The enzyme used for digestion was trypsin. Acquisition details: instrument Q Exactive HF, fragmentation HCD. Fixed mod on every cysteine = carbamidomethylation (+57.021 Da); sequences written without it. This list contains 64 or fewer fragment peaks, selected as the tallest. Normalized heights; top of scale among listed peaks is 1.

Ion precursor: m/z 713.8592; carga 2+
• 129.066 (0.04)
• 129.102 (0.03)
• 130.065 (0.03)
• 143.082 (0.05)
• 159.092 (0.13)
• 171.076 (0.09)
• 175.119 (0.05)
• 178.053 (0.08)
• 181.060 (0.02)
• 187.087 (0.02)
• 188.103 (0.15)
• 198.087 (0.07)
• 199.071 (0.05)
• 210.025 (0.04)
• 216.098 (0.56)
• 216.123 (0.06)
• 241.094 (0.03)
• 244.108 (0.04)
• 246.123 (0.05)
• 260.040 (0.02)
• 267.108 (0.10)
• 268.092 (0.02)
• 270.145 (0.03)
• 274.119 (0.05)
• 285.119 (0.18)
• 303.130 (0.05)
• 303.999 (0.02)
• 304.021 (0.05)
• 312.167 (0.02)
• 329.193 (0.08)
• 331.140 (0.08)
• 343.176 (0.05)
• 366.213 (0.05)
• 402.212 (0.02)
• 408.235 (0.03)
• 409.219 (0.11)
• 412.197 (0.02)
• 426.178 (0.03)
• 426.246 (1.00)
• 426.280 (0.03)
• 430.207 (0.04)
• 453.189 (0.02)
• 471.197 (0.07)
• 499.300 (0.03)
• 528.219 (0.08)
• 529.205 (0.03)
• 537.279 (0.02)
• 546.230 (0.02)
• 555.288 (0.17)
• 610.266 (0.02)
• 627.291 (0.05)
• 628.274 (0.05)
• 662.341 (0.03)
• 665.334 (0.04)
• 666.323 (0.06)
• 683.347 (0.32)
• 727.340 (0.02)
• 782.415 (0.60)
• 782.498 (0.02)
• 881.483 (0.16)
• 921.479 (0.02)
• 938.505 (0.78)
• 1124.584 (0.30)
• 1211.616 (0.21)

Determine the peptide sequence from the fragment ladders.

From precursor m/z 713.8592 and charge 2+, the neutral mass comes to 1425.704 Da.

y ladder, read from the C-terminal end, beginning with water plus a proton (19.018):
y1 175.119: +156.101 = R
y3 329.193: +154.074 = tentatively G + P, order unknown
y4 426.246: +97.053 = P
y5 555.288: +129.042 = E
y6 683.347: +128.059 = Q
y7 782.415: +99.068 = V
y8 881.483: +99.068 = V
y9 938.505: +57.022 = G
y10 1124.584: +186.079 = W
y11 1211.616: +87.032 = S
Step from the final y ion to the whole peptide (MH+): 215.10 = tentatively N + T, or Q + S, order unknown

b ladder as read from the N-terminus, with a proton (1.007) as the base:
b2 216.098: +215.091 = tentatively N + T, or Q + S, order unknown
b3 303.130: +87.032 = S
b5 546.230: +243.100 = tentatively D + Q, or E + N, or G + W, order unknown

Reading, N- to C-terminus: [gap 215.091]SWGVVQEP[gap 154.074]R (unresolved stretches are given as masses).

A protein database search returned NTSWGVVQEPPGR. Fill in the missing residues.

The gap of 215.091 is NT, calculated 215.091.
The gap of 154.074 is PG, calculated 154.074.
Total: 1425.700 Da calculated, 1425.704 Da from the precursor.

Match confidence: secure
Peaks accounted for:
m/z 159.09: W immonium
m/z 175.12: y1
m/z 188.10: a2
m/z 198.09: b2-H2O
m/z 199.07: b2-NH3
m/z 216.10: b2
m/z 244.11: WG internal
m/z 246.12: SW-CO internal
m/z 274.12: SW internal
m/z 285.12: b3-H2O
m/z 303.13: b3
m/z 312.17: y3-NH3
m/z 329.19: y3
m/z 331.14: SWG internal
m/z 343.18: WGV internal
m/z 408.24: y4-H2O
m/z 409.22: y4-NH3
m/z 426.25: y4
m/z 430.21: SWGV internal
m/z 471.20: b4-H2O
m/z 528.22: b5-H2O
m/z 529.21: b5-NH3
m/z 537.28: y5-H2O
m/z 546.23: b5
m/z 555.29: y5
m/z 627.29: b6-H2O
m/z 628.27: b6-NH3
m/z 665.33: y6-H2O
m/z 666.32: y6-NH3
m/z 683.35: y6
m/z 727.34: b7-NH3
m/z 782.42: y7
m/z 881.48: y8
m/z 921.48: y9-NH3
m/z 938.51: y9
m/z 1124.58: y10
m/z 1211.62: y11